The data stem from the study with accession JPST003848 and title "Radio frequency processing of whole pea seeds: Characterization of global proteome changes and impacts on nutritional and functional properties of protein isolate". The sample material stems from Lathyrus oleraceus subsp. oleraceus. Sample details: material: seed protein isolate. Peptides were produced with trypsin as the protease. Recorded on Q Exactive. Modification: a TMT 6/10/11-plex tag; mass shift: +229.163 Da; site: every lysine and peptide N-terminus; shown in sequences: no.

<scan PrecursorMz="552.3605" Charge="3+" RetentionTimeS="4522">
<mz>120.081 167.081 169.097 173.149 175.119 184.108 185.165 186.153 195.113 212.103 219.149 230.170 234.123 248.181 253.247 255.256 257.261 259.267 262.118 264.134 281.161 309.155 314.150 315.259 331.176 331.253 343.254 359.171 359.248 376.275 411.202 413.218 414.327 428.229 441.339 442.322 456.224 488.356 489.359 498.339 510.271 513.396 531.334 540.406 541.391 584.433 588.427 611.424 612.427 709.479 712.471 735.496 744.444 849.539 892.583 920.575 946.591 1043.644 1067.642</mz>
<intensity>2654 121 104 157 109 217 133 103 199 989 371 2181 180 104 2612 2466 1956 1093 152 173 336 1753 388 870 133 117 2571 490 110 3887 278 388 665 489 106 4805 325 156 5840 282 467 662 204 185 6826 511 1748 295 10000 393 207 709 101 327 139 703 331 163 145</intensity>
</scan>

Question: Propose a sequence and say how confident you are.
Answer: LVVAPPNFVIK
Probability correct: 99%

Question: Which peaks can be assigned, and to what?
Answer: 376.275 = y1; 489.359 = y2; 588.427 = y3; 735.496 = y4; 849.539 = y5; 946.591 = y6; 1043.644 = y7; 343.254 = b1; 442.322 = b2; 541.391 = b3; 612.427 = b4; 709.479 = b5; 920.575 = b7; 1067.642 = b8; 359.248 = y1-NH3; 315.259 = a1; 414.327 = a2; 513.396 = a3; 584.433 = a4; 892.583 = a7; 169.097 = AP internal; 184.108 = PN-CO internal; 195.113 = PP internal; 212.103 = PN internal; 234.123 = NF-CO internal; 262.118 = NF internal; 309.155 = PPN internal; 359.171 = PNF internal; 456.224 = PPNF internal; 120.081 = F immonium; 230.170 = whole tag
Looks chimeric with: ISTVNSLTLPILR, charge 3, m/z 552.68; its peaks: 175.119 = y1; 498.339 = y4; 531.334 = b3; 611.424 = y5; 712.471 = y6; 744.444 = b5